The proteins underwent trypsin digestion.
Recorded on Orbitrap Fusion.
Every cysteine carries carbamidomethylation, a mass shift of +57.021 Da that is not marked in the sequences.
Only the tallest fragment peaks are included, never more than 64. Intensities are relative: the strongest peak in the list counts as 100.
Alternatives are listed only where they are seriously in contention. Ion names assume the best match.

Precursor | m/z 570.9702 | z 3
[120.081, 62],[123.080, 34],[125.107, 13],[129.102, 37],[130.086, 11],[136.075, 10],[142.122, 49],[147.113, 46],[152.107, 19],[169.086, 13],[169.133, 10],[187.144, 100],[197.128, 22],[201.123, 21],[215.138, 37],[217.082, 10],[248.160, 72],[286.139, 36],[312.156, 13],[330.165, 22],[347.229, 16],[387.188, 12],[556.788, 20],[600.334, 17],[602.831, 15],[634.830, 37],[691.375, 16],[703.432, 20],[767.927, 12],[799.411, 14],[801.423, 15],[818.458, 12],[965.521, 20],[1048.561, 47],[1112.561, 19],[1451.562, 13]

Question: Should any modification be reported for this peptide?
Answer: Yes, it is modified: oxidation on M7.

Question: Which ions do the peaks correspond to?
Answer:
187.144 a2
248.160 y2
120.081 immonium F
1048.561 y9-CH4SO
147.113 y1
634.830 y11++
129.102 y1-H2O
215.138 b2
286.139 internal-DLG
197.128 b2-H2O
330.165 b3
201.123 internal-VT
703.432 y6
965.521 y8
556.788 y9++
1112.561 y9
347.229 y3
691.375 y12++
602.831 y11-CH4SO++
801.423 y7-NH3
799.411 y14++
312.156 b3-H2O
818.458 y7
387.188 internal-TDLG
130.086 y1-NH3
217.082 internal-TD

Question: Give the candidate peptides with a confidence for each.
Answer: LTDLGVM[Oxidation]FDKEVVTK
ID confidence: 0.99

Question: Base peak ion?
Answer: Assignment for m/z 187.144: a2, i.e. the first 2 residues (LT), charge 1+, minus CO.

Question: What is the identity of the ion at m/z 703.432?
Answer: Assignment for m/z 703.432: y6, i.e. the last 6 residues (KEVVTK), charge 1+.

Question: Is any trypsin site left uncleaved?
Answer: Missed after K10; count 1.

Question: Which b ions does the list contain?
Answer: b2 and b3.